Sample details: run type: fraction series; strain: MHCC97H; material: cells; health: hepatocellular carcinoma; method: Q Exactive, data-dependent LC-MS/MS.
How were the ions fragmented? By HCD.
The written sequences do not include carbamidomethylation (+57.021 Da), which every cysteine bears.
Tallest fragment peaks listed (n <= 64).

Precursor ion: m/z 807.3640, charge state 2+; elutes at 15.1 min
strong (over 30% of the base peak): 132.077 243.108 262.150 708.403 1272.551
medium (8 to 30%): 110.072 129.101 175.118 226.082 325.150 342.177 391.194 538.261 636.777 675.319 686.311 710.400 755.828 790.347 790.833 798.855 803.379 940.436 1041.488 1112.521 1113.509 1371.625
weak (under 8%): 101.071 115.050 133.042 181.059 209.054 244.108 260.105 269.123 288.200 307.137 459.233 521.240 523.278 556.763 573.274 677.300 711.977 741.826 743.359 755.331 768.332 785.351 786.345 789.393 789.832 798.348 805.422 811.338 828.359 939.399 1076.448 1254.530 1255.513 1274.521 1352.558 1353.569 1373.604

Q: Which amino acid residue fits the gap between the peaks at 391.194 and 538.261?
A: Taking the difference yields 147.067, in agreement with phenylalanine (F), residue mass 147.068.

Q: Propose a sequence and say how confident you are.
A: NQVCATHQHFESR
Posterior probability: 99%
Next best: -

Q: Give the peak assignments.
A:
* 101.071 = imm Q
* 110.072 = imm H
* 133.042 = imm C(cam)
* 175.118 = y1
* 226.082 = b2-NH3
* 243.108 = b2
* 260.105 = internal VC
* 262.150 = y2
* 325.150 = b3-NH3
* 342.177 = b3
* 391.194 = y3
* 521.240 = y8++
* 538.261 = y4
* 556.763 = y9++
* 636.777 = y10++
* 675.319 = y5
* 677.300 = y11-H2O++
* 686.311 = y11++
* 741.826 = y12-NH3++
* 786.345 = y6-NH3
* 798.348 = p-H2O++
* 798.855 = p-NH3++
* 803.379 = y6
* 811.338 = b7
* 939.399 = b8
* 940.436 = y7
* 1041.488 = y8
* 1112.521 = y9
* 1254.530 = y10-H2O
* 1255.513 = y10-NH3
* 1272.551 = y10
* 1352.558 = b11
* 1353.569 = b11 isotope
* 1371.625 = y11

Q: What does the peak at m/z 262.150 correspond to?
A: Identity of m/z 262.150: y2 - the last 2 residues (SR), charge 1+.

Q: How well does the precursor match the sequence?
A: Calc. m/z 807.3655, error -1.9 ppm.

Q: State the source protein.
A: Unconventional myosin-Ib (MYO1B, O43795), residues 480 to 492.